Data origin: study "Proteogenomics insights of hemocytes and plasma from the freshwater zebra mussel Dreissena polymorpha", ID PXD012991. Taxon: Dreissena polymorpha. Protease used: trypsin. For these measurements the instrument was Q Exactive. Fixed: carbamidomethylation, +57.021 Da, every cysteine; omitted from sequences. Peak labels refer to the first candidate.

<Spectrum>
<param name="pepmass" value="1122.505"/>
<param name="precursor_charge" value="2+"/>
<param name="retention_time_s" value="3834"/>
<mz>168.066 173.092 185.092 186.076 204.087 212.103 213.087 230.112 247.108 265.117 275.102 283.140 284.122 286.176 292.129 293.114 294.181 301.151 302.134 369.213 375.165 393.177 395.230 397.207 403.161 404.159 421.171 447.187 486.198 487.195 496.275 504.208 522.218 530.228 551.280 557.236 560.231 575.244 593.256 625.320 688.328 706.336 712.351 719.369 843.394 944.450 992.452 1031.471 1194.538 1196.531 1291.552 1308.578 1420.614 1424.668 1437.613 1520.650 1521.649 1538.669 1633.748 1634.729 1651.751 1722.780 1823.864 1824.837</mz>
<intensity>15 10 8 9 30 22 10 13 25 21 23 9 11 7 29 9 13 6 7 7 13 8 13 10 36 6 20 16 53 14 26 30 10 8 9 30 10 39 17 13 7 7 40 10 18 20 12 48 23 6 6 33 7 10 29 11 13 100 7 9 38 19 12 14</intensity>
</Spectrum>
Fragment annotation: 173.092 internal-TA | 212.103 internal-QT-H2O | 230.112 internal-QT | 265.117 a(2) | 275.102 b(2)-H2O | 283.140 internal-QTA-H2O | 286.176 internal-TAI | 292.129 internal-YQ | 293.114 b(2) | 294.181 y(2) | 301.151 internal-QTA | 393.177 a(3) | 395.230 y(3) | 403.161 b(3)-H2O | 421.171 b(3) | 496.275 y(4) | 504.208 b(4)-H2O | 522.218 b(4) | 575.244 b(5)-H2O | 593.256 b(5) | 625.320 y(5) | 688.328 b(6)-H2O | 706.336 b(6) | 712.351 y(6) | 843.394 y(7) | 944.450 y(8) | 1031.471 y(9) | 1194.538 y(10) | 1291.552 y(11)-NH3 | 1308.578 y(11) | 1437.613 y(12) | 1520.650 y(13)-H2O | 1521.649 y(13)-NH3 | 1538.669 y(13) | 1633.748 y(14)-H2O | 1634.729 y(14)-NH3 | 1651.751 y(14) | 1722.780 y(15)
Proposed sequence: EYQTAITENYSTMSETTFK
Conf.: secure
Theoretical neutral mass: 2242.9940 Da
Share of listed intensity explained: 69%
Cleavages seen: 16 of 18
Protein match: F-actin-capping protein subunit alpha (DPMN_121042, A0A9D4GM09)
Position in protein: 237-255
Observed mass: 2242.995 Da